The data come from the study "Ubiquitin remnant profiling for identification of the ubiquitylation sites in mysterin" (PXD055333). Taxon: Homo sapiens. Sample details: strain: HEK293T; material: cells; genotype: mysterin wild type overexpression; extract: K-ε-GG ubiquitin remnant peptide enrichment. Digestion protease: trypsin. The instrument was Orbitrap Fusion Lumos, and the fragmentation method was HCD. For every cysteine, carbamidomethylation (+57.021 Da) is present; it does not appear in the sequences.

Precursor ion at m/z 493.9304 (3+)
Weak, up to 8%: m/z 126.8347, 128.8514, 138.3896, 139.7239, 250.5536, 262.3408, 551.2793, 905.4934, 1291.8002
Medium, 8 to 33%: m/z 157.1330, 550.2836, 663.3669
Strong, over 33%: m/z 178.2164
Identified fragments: 157.1330: a2+; 550.2836: y4+; 663.3669: y5+; 905.4934: y6+
Rank 1: ALGDAFK[GG]LFMPR 90%
Bond coverage: 3 of 11 | Source protein: Coiled-coil domain-containing protein 71L (CCDC71L, Q8N9Z2)